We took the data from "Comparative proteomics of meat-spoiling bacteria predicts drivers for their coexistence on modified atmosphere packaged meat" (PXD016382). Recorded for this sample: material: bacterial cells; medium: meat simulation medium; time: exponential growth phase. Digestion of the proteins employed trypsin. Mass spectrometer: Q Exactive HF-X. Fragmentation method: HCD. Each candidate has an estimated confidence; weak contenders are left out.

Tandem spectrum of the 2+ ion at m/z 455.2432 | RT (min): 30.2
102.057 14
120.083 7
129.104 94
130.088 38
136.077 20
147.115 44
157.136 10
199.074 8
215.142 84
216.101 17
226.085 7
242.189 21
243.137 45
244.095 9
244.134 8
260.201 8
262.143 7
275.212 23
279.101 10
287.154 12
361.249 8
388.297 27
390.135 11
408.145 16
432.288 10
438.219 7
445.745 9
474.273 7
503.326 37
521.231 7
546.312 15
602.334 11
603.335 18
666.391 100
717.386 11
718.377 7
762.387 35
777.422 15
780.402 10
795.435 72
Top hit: NEYAATIK
Est. probability: 0.99
Lower-ranked matches: none
Modifications: none; Molecular formula: C40H64N10O14; Theoretical neutral mass: 908.4603 Da; Intensity explained: 67%; Cleavages seen: 7 of 7; Measured neutral mass: 908.472 Da; Order taken from the database: none
Labelled peaks:
102.057 14 immonium E
120.083 7 unknown
129.104 94 y1-18
130.088 38 y1-17
136.077 20 immonium Y
147.115 44 y1
157.136 10 unknown
199.074 8 unknown
215.142 84 int. TI
216.101 17 a2
226.085 7 b2-18
242.189 21 y2-18
243.137 45 unknown
244.095 9 b2
244.134 8 int. AAT
260.201 8 y2
262.143 7 unknown
275.212 23 unknown
279.101 10 unknown
287.154 12 unknown
361.249 8 y3
388.297 27 unknown
390.135 11 b3-17
408.145 16 unknown
432.288 10 y4
438.219 7 unknown
445.745 9 unknown
474.273 7 unknown
503.326 37 y5
521.231 7 unknown
546.312 15 unknown
602.334 11 unknown
603.335 18 unknown
666.391 100 y6
717.386 11 unknown
718.377 7 unknown
762.387 35 unknown
777.422 15 y7-18
780.402 10 unknown
795.435 72 y7